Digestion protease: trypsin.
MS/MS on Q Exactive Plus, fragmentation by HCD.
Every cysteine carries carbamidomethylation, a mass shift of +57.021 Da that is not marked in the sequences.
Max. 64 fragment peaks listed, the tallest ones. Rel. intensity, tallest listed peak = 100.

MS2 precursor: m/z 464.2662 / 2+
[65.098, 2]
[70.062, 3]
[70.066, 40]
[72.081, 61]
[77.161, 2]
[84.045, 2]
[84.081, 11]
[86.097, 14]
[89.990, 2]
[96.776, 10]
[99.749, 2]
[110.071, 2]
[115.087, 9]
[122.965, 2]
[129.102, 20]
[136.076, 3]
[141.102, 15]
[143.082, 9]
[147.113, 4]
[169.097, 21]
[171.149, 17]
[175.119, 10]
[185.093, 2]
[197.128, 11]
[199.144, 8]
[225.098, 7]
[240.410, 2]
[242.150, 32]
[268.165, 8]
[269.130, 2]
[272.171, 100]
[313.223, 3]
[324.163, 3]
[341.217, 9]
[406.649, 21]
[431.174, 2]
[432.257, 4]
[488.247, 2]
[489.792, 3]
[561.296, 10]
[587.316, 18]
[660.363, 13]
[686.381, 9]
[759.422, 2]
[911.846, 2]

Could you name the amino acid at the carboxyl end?
R = arginine.

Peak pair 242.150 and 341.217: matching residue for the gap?
The peaks are 99.067 apart, matching valine (V) with residue mass 99.068.

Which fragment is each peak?
y_1 +R: 175.12
y_2 +P: 272.17
y_4 +TD: 488.25
y_5 +V: 587.32
y_6 +V: 686.38
b_2 +AA: 143.08
b_3 +V: 242.15
b_4 +V: 341.22
a_2: 115.09
a_4: 313.22
internal-VV-CO: 171.15
internal-VV: 199.14
immonium P: 70.07
immonium V: 72.08

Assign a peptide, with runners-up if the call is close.
1) AAVVVTDPR - 99%

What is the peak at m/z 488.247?
Peak m/z 488.247 -> y_4: the last 4 residues (TDPR), charge 1+.

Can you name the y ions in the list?
y1, y2, y4, y5 and y6.

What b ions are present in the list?
b2, b3 and b4.

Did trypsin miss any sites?
No, none.